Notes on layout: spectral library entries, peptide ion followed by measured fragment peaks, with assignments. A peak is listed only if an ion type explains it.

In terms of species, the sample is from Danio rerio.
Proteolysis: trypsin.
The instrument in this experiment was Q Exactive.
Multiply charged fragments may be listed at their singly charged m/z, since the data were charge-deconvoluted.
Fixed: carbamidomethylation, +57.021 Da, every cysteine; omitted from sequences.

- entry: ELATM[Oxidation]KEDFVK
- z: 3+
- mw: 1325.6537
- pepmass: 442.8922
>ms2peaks
1084.535  0.29 <y9>
1066.519  0.20 <y9-H2O>
1020.536  0.35 <y9-CH4SO>
1013.500  0.40 <y8>
949.496  0.18 <y8-CH4SO>
912.449  0.29 <y7>
848.452  0.18 <y7-CH4SO>
765.416  0.16 <y6>
637.325  0.13 <y5>
619.310  0.03 <y5-H2O>
508.274  0.10 <y4>
393.247  0.10 <y3>
392.143  0.04 <internal EDF>
383.208  0.05 <y6²⁺>
246.181  0.10 <y2>
225.123  0.13 <b2-H2O>
215.139  0.26 <a2>
197.128  1.00 <y3²⁺>
185.129  0.05 <internal LA>
173.092  0.11 <internal AT>
147.113  0.62 <y1>
145.097  0.08 <internal AT-CO>
130.086  0.36 <y1-NH3>
129.102  0.58 <y1-H2O>
120.081  0.53 <imm F>
102.055  0.11 <a1>
//
Match probability: 0.99

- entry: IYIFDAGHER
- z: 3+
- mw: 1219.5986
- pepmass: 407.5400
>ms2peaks
831.372  0.67 <y7>
684.304  0.52 <y6>
569.278  0.40 <y5>
498.241  0.13 <y4>
285.143  0.11 <y5²⁺>
277.154  0.15 <b2>
249.160  0.65 <a2>
175.119  0.32 <y1>
136.076  1.00 <imm Y>
129.066  0.07 <internal AG>
120.081  0.64 <imm F>
110.072  0.21 <imm H>
102.055  0.17 <imm E>
101.071  0.05 <internal AG-CO>
//
Match probability: 0.99

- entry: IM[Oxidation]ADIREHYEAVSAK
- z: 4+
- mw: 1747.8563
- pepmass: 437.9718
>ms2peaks
1571.777  0.25 <y14-CH4SO>
1302.682  0.16 <y11>
828.401  0.10 <b7-NH3>
673.315  0.09 <b11²⁺>
604.326  0.11 <y6>
536.293  0.14 <internal IREH>
475.290  0.14 <y5>
305.181  0.17 <y3>
261.126  0.25 <b2>
218.150  0.11 <y2>
201.123  0.21 <y2-NH3>
197.128  0.27 <b2-CH4SO>
147.113  0.54 <y1>
136.076  1.00 <imm Y>
130.086  0.36 <y1-NH3>
129.102  0.54 <y1-H2O>
110.072  0.32 <imm H>
102.055  0.13 <imm E>
//
Match probability: 0.99

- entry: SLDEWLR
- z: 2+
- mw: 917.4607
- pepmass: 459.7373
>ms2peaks
718.348  0.73 <y5>
701.331  0.02 <y5-NH3>
700.343  0.02 <y5-H2O>
603.324  0.19 <y4>
585.312  0.02 <y4-H2O>
474.282  0.18 <y3>
457.255  0.02 <y3-NH3>
431.154  0.03 <internal DEW>
316.152  0.03 <b3>
288.203  0.14 <y2>
271.175  0.05 <y2-NH3>
245.076  0.02 <internal DE>
229.118  0.03 <internal LD>
201.123  0.17 <b2>
175.119  0.24 <y1>
173.128  1.00 <a2>
159.091  0.23 <imm W>
158.093  0.04 <y1-NH3>
102.055  0.05 <imm E>
//
Match probability: 0.99